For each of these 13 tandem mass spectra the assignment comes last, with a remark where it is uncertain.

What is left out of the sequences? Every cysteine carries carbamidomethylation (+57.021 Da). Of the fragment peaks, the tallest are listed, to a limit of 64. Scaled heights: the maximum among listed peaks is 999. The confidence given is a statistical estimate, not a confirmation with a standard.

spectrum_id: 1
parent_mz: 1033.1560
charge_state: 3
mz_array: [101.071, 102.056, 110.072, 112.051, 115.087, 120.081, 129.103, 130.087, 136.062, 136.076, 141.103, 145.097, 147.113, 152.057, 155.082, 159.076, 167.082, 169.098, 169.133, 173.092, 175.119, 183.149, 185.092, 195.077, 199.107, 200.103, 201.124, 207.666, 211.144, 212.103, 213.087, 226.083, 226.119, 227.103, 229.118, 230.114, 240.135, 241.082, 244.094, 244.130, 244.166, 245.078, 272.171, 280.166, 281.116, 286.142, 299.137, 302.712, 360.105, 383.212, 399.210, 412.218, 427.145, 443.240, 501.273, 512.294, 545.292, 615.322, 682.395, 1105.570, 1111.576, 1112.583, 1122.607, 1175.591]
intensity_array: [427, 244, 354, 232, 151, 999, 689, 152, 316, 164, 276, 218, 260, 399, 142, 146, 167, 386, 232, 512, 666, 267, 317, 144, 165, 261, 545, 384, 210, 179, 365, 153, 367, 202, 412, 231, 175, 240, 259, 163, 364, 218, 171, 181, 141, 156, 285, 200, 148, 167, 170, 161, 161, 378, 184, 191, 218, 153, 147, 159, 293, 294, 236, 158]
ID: no reliable match

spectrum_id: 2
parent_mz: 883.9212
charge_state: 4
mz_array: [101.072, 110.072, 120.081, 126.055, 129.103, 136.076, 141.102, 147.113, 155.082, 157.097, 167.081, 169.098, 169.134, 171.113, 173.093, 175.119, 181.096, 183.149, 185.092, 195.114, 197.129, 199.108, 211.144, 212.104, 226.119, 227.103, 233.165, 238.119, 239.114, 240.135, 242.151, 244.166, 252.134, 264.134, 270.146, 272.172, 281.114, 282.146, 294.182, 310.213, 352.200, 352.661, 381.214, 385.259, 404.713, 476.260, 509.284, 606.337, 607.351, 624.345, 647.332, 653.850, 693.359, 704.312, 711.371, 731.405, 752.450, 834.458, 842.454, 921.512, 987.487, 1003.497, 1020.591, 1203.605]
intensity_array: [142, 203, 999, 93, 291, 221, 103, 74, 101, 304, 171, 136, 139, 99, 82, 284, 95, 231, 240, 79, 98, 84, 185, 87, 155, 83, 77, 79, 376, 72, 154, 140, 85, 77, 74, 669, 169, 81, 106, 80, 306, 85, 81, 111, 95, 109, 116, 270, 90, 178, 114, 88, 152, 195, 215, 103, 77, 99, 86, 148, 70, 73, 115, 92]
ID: SPPVTGTAPLVLQTGVGYAHGPMSPMIS(ph)PPAS(ph)PR as its M+2 isotope [0.60]; else SPPVTGTAPLVLQTGVGYAHGPMS(ph)PMISPPAS(ph)PR as its M+2 isotope [0.25]; else something unlisted [0.15]
Peak assignments (top candidate): 175.119 (y1); 272.172 (y2); 704.312 (y6); 352.661 (y6++); 185.092 (b2); 282.146 (b3); 381.214 (b4); 711.371 (b8); 921.512 (b10); 1020.591 (b11); 509.284 (y5-H3PO4); 606.337 (y6-H3PO4); 167.081 (b2-H2O); 264.134 (b3-H2O); 693.359 (b8-H2O); 157.097 (a2); 252.134 (TAP-H2O internal); 270.146 (TAP internal); 294.182 (PPV internal); 310.213 (PLV internal); 101.072 (Imm-Q); 110.072 (Imm-H); 136.076 (Imm-Y)

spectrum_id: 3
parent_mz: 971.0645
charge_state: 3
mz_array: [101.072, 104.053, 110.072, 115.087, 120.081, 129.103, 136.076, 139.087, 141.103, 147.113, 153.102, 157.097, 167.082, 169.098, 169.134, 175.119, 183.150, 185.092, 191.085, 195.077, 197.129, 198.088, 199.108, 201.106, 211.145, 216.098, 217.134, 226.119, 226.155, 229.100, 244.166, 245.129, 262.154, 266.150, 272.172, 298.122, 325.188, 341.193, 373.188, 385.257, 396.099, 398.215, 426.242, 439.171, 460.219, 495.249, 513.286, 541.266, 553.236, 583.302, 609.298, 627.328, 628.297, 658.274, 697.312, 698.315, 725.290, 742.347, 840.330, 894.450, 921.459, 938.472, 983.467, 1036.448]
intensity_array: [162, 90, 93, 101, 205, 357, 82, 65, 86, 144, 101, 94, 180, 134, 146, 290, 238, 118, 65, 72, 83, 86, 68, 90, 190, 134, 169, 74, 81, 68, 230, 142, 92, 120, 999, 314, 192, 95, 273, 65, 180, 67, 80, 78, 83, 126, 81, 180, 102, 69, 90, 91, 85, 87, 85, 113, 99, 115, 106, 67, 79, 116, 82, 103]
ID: MSPLNTDSSPFQSSPMS(ph)PVDNATS(ph)PR as its M+1 isotope [0.65]; else MSPLNTDSSPFQSS(ph)PMSPVDNATS(ph)PR as its M+1 isotope [0.10]; else something unlisted [0.25]
Peak assignments (top candidate): 175.119 (y1); 272.172 (y2); 439.171 (y3); 840.330 (y7); 1036.448 (y9); 341.193 (y3-H3PO4); 627.328 (y6-H3PO4); 742.347 (y7-H3PO4); 938.472 (y9-H3PO4); 553.236 (y10-H3PO4++); 298.122 (b3-H2O); 191.085 (a2); 325.188 (PLN internal); 373.188 (PFQ internal); 396.099 (PMS(ph) internal); 460.219 (SPFQ internal); 541.266 (PLNTD internal); 628.297 (PLNTDS internal); 101.072 (Imm-Q); 104.053 (Imm-M); 120.081 (Imm-F)

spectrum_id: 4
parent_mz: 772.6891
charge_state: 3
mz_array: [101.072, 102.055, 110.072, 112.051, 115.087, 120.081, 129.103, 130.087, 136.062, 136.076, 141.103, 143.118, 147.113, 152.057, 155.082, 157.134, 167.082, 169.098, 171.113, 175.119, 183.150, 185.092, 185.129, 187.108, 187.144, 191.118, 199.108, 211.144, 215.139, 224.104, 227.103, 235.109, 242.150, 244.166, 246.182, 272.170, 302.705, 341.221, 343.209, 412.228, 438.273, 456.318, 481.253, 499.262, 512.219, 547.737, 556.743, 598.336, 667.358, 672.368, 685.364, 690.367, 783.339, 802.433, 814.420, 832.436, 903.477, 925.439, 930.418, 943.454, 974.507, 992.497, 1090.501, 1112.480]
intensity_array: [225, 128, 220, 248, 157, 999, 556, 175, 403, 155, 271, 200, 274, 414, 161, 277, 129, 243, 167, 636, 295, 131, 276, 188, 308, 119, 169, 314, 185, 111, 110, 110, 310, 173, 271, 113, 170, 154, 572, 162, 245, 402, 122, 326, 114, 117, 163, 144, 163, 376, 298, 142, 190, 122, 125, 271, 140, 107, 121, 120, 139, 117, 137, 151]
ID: TLGPHTT(ph)PSSALAAFSVSS(ph)PAR as its M+1 isotope [0.55]; else TLGPHT(ph)TPSSALAAFSVSS(ph)PAR as its M+1 isotope [0.20]; else TLGPHTTPS(ph)SALAAFSVSS(ph)PAR as its M+1 isotope [0.10]; else TLGPHTTPSS(ph)ALAAFSVSS(ph)PAR as its M+1 isotope [0.05]
Peak assignments (top candidate): 175.119 (y1); 343.209 (y3); 783.339 (y7); 215.139 (b2); 412.228 (y4-H3PO4); 499.262 (y5-H3PO4); 598.336 (y6-H3PO4); 685.364 (y7-H3PO4); 832.436 (y8-H3PO4); 903.477 (y9-H3PO4); 974.507 (y10-H3PO4); 1112.480 (b11-H2O); 556.743 (b11-H2O++); 187.144 (a2); 244.166 (a3); 110.072 (Imm-H); 120.081 (Imm-F)

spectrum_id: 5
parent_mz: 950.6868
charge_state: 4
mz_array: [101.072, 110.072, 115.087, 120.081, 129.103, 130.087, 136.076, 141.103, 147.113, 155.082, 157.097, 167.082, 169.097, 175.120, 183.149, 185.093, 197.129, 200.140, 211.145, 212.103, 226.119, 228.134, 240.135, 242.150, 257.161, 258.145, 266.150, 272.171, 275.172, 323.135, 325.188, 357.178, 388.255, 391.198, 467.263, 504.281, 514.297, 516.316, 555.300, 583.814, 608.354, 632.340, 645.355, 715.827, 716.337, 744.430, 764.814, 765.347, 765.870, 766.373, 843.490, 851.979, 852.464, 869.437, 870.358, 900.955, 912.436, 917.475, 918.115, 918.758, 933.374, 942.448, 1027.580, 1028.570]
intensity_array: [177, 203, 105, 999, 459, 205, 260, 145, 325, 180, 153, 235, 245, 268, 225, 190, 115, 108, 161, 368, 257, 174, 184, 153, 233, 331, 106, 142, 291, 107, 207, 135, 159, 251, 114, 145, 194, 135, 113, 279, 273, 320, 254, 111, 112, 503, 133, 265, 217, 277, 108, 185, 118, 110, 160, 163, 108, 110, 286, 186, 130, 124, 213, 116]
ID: S(ph)RKSNPNS(ph)PATVEPNLLEADFDDGGPSVVEQIQK as its M+1 isotope [0.50]; else SRKS(ph)NPNS(ph)PATVEPNLLEADFDDGGPSVVEQIQK as its M+1 isotope [0.15]; else SRKSNPNS(ph)PAT(ph)VEPNLLEADFDDGGPSVVEQIQK as its M+1 isotope [0.10]; else S(ph)RKSNPNSPAT(ph)VEPNLLEADFDDGGPSVVEQIQK as its M+1 isotope [0.05]; else something unlisted [0.20]
Peak assignments (top candidate): 147.113 (y1); 275.172 (y2); 388.255 (y3); 516.316 (y4); 645.355 (y5); 744.430 (y6); 843.490 (y7); 1027.580 (y9); 514.297 (y9++); 764.814 (b13++); 870.358 (b15++); 129.103 (y1-H2O); 130.087 (y1-NH3); 257.161 (y2-H2O); 258.145 (y2-NH3); 555.300 (b5-H3PO4); 715.827 (b13-H3PO4++); 212.103 (GGP internal); 325.188 (PNL internal); 357.178 (VEQ internal); 101.072 (Imm-Q); 120.081 (Imm-F)

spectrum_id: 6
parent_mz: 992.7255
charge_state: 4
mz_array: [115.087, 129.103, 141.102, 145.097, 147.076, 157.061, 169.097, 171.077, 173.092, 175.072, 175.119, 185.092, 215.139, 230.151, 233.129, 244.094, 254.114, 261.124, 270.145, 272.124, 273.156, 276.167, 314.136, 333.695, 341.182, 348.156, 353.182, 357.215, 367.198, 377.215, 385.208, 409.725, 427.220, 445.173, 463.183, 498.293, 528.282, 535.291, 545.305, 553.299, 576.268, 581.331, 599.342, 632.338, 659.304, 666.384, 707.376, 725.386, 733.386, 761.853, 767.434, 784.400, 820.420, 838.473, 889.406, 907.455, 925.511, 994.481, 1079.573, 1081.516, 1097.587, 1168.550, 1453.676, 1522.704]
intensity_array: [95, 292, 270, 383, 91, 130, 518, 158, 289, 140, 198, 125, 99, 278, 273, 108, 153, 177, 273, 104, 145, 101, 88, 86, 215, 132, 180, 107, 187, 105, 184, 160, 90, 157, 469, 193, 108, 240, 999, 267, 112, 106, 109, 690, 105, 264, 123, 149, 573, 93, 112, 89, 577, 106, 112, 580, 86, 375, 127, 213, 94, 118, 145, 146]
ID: TAPAPSSIITSAPYSDLTETLTKS(ph)PTSSSSSSTSPATTR as its M+2 isotope [0.90]
Calculated monoisotopic mass: 3964.8678 Da
Peak assignments: 175.119 (y1); 276.167 (y2); 377.215 (y3); 545.305 (y5); 273.156 (y5++); 632.338 (y6); 733.386 (y7); 367.198 (y7++); 820.420 (y8); 907.455 (y9); 994.481 (y10); 1081.516 (y11); 1168.550 (y12); 1453.676 (y15); 173.092 (b2); 270.145 (b3); 341.182 (b4); 725.386 (b8); 838.473 (b9); 1097.587 (b12); 528.282 (y5-NH3); 576.268 (y12-NH3++); 1522.704 (y16-H3PO4); 761.853 (y16-H3PO4++); 707.376 (b8-H2O); 1079.573 (b12-H2O); 145.097 (a2); 141.102 (AP-CO internal); 147.076 (SS-CO internal); 157.061 (SS-H2O internal); 169.097 (AP internal); 175.072 (SS internal); 185.092 (PS internal); 215.139 (IT internal); 230.151 (TK internal); 233.129 (PY-CO internal); 254.114 (PSS-H2O internal); 261.124 (PY internal); 272.124 (PSS internal); 348.156 (PYS internal); 353.182 (PAPS internal); 385.208 (PSSI internal); 463.183 (PYSD internal); 498.293 (PSSII internal); 553.299 (PAPSSI internal); 599.342 (PSSIIT internal)

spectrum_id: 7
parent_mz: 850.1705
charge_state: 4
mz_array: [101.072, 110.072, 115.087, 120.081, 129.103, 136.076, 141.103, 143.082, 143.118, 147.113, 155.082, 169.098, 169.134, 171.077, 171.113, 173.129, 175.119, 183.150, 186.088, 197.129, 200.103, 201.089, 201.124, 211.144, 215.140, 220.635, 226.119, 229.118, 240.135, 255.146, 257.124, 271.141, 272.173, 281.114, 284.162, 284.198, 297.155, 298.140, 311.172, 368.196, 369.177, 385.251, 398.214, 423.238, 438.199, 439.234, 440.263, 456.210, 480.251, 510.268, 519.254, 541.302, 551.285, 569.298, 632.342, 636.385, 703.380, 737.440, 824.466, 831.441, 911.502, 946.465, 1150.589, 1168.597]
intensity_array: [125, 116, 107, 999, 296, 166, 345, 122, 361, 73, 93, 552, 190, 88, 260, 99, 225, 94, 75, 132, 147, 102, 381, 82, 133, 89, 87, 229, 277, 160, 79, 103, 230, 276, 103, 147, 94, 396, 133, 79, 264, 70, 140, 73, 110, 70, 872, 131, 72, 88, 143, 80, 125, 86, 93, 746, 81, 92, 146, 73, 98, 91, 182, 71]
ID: GIITDDAFDSITSLLPAEASLS(ph)STSSTPVPAPR as its M+1 isotope [0.20]; else GIITDDAFDSITSLLPAEASLSS(ph)TSSTPVPAPR as its M+1 isotope [0.15]; else GIITDDAFDS(ph)ITSLLPAEASLSSTSSTPVPAPR as its M+1 isotope [0.15]; else GIITDDAFDSITSLLPAEASLSST(ph)SSTPVPAPR as its M+1 isotope [0.10]; else something unlisted [0.40]
Peak assignments (top candidate): 175.119 (y1); 272.173 (y2); 440.263 (y4); 220.635 (y4++); 636.385 (y6); 737.440 (y7); 824.466 (y8); 911.502 (y9); 171.113 (b2); 284.198 (b3); 255.146 (y2-NH3); 423.238 (y4-NH3); 1168.597 (y12-H3PO4); 143.118 (a2); 298.140 (PAE internal); 369.177 (PAEA internal); 456.210 (PAEAS internal); 569.298 (PAEASL internal); 120.081 (Imm-F)

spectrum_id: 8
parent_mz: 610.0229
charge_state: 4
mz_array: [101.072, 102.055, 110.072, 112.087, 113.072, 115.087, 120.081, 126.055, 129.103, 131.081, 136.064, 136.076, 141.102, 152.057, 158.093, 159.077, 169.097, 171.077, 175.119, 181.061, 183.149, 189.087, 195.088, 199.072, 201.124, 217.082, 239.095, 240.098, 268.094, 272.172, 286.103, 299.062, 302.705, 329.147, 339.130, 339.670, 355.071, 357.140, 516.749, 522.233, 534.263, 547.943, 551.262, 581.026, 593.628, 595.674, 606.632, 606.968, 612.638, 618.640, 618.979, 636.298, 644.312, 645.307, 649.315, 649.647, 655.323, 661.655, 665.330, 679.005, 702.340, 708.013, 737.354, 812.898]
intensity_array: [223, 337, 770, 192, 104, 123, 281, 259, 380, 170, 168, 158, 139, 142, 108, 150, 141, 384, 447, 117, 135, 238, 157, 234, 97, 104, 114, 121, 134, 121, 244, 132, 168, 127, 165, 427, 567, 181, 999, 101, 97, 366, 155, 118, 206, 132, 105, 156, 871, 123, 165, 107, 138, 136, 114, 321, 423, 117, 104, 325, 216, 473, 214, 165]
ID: ESSAQGHSSRPIS(ph)PAADREMSR as its M+1 isotope [0.40]; else ESSAQGHS(ph)SRPISPAADREMSR as its M+1 isotope [0.20]; else ESS(ph)AQGHSSRPISPAADREMSR as its M+1 isotope [0.15]; else ESSAQGHSS(ph)RPISPAADREMSR as its M+1 isotope [0.15]
Peak assignments (top candidate): 175.119 (y1); 522.233 (y4); 339.670 (y5++); 516.749 (y9++); 217.082 (b2); 158.093 (y1-NH3); 551.262 (y10-H3PO4++); 199.072 (b2-H2O); 286.103 (b3-H2O); 357.140 (b4-H2O); 702.340 (b14-H3PO4++); 102.055 (a1); 189.087 (a2); 101.072 (Imm-Q); 110.072 (Imm-H); 112.087 (Imm-R-NH3)

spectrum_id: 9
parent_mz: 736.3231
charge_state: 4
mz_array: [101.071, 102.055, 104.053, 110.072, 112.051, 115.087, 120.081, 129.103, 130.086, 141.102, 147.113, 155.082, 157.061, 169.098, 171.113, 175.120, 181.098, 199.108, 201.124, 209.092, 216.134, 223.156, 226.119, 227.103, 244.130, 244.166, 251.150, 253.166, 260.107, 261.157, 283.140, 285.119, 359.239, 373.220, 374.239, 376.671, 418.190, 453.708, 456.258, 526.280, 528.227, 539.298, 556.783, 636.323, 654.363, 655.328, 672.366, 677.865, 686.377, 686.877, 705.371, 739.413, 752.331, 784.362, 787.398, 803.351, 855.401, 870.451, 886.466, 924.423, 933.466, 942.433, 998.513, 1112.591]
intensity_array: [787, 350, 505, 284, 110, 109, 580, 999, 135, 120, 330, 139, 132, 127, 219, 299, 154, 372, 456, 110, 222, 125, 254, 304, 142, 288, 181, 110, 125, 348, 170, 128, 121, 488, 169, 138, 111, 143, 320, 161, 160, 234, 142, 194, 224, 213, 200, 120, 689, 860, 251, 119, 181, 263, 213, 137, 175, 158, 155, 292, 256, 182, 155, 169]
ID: DIS(ph)KLDKPSEPENS(ph)EPEVDENGKPK as its M+1 isotope [0.35]; else DIS(ph)KLDKPS(ph)EPENSEPEVDENGKPK as its M+1 isotope [0.30]; else DISKLDKPS(ph)EPENS(ph)EPEVDENGKPK as its M+1 isotope [0.20]; else something unlisted [0.15]
Peak assignments (top candidate): 147.113 (y1); 244.166 (y2); 672.366 (y6); 787.398 (y7); 886.466 (y8); 556.783 (y10++); 752.331 (b6); 376.671 (b6++); 129.103 (y1-H2O); 130.086 (y1-NH3); 654.363 (y6-H2O); 201.124 (a2); 102.055 (Imm-E)

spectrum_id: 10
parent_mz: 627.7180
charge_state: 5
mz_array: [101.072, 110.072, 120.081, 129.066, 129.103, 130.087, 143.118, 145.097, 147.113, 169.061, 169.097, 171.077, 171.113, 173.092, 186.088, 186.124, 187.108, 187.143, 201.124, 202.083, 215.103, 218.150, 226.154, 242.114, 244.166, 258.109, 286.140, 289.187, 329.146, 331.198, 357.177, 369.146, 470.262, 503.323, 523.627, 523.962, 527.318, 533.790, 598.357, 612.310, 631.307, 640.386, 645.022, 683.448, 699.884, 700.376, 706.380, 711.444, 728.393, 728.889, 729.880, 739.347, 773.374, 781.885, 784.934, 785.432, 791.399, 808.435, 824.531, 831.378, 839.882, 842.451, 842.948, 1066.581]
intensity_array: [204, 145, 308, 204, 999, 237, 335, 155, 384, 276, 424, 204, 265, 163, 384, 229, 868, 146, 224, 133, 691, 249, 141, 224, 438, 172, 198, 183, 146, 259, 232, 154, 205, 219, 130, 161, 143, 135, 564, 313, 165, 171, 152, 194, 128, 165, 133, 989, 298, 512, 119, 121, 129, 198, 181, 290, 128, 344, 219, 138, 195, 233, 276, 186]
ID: KLGLDAILGQSSTAVSNTDGKTS(ph)PVGSHSPK as its M+2 isotope [0.60]; else KLGLDAILGQSSTAVSNTDGKT(ph)SPVGSHSPK as its M+2 isotope [0.15]; else KLGLDAILGQSSTAVSNT(ph)DGKTSPVGSHSPK as its M+2 isotope [0.05]; else something unlisted [0.20]
Peak assignments (top candidate): 147.113 (y1); 244.166 (y2); 331.198 (y3); 612.310 (y6); 808.435 (y8); 631.307 (y12++); 739.347 (y14++); 839.882 (y16++); 527.318 (b5); 598.357 (b6); 711.444 (b7); 824.531 (b8); 129.103 (y1-H2O); 130.087 (y1-NH3); 226.154 (y2-H2O); 791.399 (y8-NH3); 831.378 (y16-NH3++); 683.448 (a7); 286.140 (GLD internal); 357.177 (GLDA internal); 101.072 (Imm-Q); 110.072 (Imm-H)

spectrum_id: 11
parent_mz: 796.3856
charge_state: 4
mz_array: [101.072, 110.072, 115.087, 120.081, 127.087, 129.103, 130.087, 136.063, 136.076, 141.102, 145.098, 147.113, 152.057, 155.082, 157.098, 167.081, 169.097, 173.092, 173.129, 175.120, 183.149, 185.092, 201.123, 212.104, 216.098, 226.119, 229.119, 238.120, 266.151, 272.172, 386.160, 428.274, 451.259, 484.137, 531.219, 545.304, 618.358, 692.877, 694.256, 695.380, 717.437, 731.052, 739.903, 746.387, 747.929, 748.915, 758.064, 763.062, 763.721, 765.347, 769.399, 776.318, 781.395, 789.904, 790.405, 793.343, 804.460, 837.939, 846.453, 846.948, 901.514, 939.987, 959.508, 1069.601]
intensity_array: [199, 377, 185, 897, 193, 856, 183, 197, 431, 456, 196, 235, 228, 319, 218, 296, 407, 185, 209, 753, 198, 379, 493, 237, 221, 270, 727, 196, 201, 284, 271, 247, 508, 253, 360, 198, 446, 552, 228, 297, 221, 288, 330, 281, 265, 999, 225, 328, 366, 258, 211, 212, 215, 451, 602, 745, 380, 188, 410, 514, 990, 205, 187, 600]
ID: CRS(ph)PIVPGGGFDGTMSIVNSPAPSVTTLQR as its M+1 isotope [0.85]; else something unlisted [0.15]
Calculated monoisotopic mass: 3180.5097 Da
Peak assignments: 175.120 (y1); 618.358 (y5); 804.460 (y7); 901.514 (y8); 451.259 (y8++); 1069.601 (y10); 484.137 (b3); 793.343 (b6); 386.160 (b3-H3PO4); 776.318 (b6-NH3); 765.347 (a6); 212.104 (PGG internal); 266.151 (PAP internal); 531.219 (PGGGFD internal); 101.072 (Imm-Q); 120.081 (Imm-F)

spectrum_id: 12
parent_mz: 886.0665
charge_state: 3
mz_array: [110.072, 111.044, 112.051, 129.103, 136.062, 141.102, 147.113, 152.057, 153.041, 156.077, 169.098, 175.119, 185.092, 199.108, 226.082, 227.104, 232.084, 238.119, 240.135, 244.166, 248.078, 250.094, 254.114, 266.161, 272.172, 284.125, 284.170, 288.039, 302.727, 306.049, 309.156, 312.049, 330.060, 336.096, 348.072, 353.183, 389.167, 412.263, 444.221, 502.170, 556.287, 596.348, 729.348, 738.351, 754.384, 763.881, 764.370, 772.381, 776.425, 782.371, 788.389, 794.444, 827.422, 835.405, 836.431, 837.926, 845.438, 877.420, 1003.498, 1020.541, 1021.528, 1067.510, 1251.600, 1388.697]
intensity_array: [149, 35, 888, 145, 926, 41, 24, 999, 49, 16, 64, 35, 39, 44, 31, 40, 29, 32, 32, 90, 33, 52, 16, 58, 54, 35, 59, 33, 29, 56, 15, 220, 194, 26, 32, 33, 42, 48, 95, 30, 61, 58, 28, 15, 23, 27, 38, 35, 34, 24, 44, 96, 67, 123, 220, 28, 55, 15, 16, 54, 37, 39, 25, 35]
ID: ESEKPASAPTN(deam)GAS(ph)NNPEPTPSPAPK [0.50]; else ESEKPASAPTNGAS(ph)NNPEPTPSPAPK as its M+1 isotope [0.20]; else ESEKPASAPTNGAS(ph)N(deam)NPEPTPSPAPK [0.10]; else something unlisted [0.20]
Peak assignments (top candidate): 147.113 (y1); 244.166 (y2); 412.263 (y4); 596.348 (y6); 794.444 (y8); 1020.541 (y10); 729.348 (b7); 129.103 (y1-H2O); 776.425 (y8-H2O); 1003.498 (y10-NH3); 1388.697 (y14-H3PO4); 782.371 (b8-H2O)

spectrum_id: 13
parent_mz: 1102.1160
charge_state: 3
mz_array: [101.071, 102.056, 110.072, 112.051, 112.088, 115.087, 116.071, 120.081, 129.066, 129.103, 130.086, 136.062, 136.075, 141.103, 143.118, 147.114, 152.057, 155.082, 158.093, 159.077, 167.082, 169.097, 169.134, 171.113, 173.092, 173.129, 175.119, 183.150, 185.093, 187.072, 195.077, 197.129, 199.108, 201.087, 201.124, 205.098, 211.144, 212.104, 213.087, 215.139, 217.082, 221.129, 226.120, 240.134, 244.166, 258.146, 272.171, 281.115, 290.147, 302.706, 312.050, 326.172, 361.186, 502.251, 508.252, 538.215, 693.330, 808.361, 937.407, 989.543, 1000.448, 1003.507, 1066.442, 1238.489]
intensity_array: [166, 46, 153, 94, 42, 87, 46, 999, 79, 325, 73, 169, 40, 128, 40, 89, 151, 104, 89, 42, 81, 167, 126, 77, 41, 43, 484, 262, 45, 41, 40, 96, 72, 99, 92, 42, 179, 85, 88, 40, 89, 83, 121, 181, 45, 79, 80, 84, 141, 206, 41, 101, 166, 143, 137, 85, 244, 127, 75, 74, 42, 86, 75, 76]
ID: S(ph)PGM(ox)SVLQDSLFTFGAESDGDEEDGGAFADR as its M+1 isotope [0.55]; else SPGM(ox)S(ph)VLQDSLFTFGAESDGDEEDGGAFADR as its M+1 isotope [0.25]; else something unlisted [0.20]
Peak assignments (top candidate): 175.119 (y1); 290.147 (y2); 361.186 (y3); 508.252 (y4); 693.330 (y7); 808.361 (y8); 937.407 (y9); 1066.442 (y10); 1238.489 (y12); 158.093 (y1-NH3); 167.082 (b2-H3PO4); 1000.448 (b10-H3PO4); 101.071 (Imm-Q); 102.056 (Imm-E); 112.088 (Imm-R-NH3); 120.081 (Imm-F)

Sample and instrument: Species of origin: Neurospora crassa. Digestion: trypsin. Instrument used: Q Exactive.